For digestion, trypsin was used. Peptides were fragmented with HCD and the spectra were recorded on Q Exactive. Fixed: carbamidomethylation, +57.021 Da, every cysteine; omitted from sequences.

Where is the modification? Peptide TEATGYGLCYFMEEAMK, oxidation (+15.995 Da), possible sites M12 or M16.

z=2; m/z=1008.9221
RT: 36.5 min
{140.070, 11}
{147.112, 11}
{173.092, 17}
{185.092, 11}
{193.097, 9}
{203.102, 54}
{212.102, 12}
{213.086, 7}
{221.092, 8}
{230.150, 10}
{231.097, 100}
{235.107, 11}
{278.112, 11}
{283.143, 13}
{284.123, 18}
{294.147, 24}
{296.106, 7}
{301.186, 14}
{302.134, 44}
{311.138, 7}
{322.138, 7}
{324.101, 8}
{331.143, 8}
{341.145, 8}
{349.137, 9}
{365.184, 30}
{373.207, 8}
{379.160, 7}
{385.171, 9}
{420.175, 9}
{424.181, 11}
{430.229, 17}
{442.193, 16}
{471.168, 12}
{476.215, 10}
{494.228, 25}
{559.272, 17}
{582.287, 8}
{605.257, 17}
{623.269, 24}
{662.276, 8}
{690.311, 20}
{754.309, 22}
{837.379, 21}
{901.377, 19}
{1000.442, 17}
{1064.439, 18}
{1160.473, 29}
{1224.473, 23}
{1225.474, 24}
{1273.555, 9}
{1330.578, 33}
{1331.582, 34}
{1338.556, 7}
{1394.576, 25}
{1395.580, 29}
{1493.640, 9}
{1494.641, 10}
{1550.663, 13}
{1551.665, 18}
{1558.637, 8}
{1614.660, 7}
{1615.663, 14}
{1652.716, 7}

The modification is assigned to M16: TEATGYGLCYFMEEAM(+15.99)K. Modification at M16 explains y2+ at 294.147, y3+ at 365.184 and y4+ at 494.228; modification at M12 does not.

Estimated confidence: high
Labelled peaks:
147.112 y1+
173.092 int(AT)
193.097 int(GY-CO)
203.102 a2+
213.086 b2-H2O+
221.092 int(GY)
230.150 y2-CH4SO+
231.097 b2+
278.112 int(GYG)
283.143 int(YF-CO)
284.123 b3-H2O+
294.147 y2+
296.106 int(CY-CO)
301.186 y3-CH4SO+
302.134 b3+
311.138 int(YF)
322.138 int(TGY)
324.101 int(CY)
331.143 int(GLC)
365.184 y3+
379.160 int(TGYG)
385.171 b4-H2O+
430.229 y4-CH4SO+
442.193 b5-H2O+
471.168 int(CYF)
476.215 y4-H2O+
494.228 y4+
559.272 y5-CH4SO+
605.257 b6-H2O+
623.269 b6+
662.276 b7-H2O+
690.311 y6-CH4SO+
754.309 y6+
837.379 y7-CH4SO+
901.377 y7+
1000.442 y8-CH4SO+
1064.439 y8+
1160.473 y9-CH4SO+
1224.473 y9+
1225.474 y9+ M+1
1273.555 y10-CH4SO+
1330.578 y11-CH4SO+
1331.582 y11-CH4SO+ M+1
1394.576 b12+
1395.580 b12+ M+1
1493.640 y12-CH4SO+
1494.641 y12-CH4SO+ M+1
1550.663 y13-CH4SO+
1551.665 y13-CH4SO+ M+1
1614.660 y13+
1615.663 y13+ M+1